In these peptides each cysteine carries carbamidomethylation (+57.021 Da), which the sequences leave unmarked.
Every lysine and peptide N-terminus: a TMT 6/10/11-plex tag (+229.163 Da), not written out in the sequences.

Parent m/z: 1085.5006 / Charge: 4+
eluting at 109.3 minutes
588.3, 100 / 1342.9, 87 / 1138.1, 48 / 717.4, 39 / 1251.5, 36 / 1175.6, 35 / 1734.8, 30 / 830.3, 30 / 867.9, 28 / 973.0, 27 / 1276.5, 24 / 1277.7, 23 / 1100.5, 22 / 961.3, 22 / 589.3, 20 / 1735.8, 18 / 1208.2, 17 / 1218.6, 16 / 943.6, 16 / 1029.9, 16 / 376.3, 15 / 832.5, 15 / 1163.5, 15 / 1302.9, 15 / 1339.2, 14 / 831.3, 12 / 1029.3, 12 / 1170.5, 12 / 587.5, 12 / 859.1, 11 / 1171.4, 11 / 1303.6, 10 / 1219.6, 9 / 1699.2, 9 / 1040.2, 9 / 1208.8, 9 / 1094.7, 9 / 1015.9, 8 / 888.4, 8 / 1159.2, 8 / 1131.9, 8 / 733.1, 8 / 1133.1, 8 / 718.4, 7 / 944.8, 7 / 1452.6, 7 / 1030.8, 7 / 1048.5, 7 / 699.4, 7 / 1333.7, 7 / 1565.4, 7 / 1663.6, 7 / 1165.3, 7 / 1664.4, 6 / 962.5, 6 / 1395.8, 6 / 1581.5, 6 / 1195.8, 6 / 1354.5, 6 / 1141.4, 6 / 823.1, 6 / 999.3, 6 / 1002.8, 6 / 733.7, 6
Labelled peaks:
| m/z | ion |
|---|---|
| 376.3 | y1 +K |
| 588.3 | y3 +PD |
| 717.4 | y4 +E |
| 830.3 | y5 +L |
| 943.6 | y6 +I |
| 1141.4 | y16++ |
| 1302.9 | y19++ +PII |
| 961.3 | b7 |
| 1048.5 | b8 +S |
| 1163.5 | b9 +D |
| 1276.5 | b10 +I |
| 1333.7 | b11 +G |
| 1663.6 | b14 +SQD |
| 832.5 | b14++ |
| 1734.8 | b15 +A |
| 867.9 | b15++ |
| 973.0 | b17++ +PI |
| 1029.9 | b18++ +I |
| 1699.2 | b28++ |
| 699.4 | y4-H2O |
| 589.3 | y3 isotope |
| 718.4 | y4 isotope |
| 831.3 | y5 isotope |
| 962.5 | b7 isotope |
| 1735.8 | b15 isotope |
Ranked matches:
* MDTGVEVSDIGSQDAPIILS[Phospho]DS[Phospho]EEEEM[Oxidation]IILEPDK 90%
Monoisotopic mass: 4337.9754 Da
Error: -0.5 ppm
Share of listed intensity explained: 48%
Bonds covered: 14 of 33
From protein: Exosome complex component RRP45 (EXOSC9, Q06265)
Position in protein: 373-406
Protein's organism: Homo sapiens
Observed mass: 4337.973 Da

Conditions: Species: Homo sapiens. Sample details: strain: HEK293T; material: cells; extract: phosphopeptide enrichment (Fe-NTA); fraction: 4. Peptides were produced with trypsin as the protease. Data were collected with CID fragmentation on Orbitrap Fusion Lumos. Fragments were measured at unit resolution, so match them within 0.5 m/z.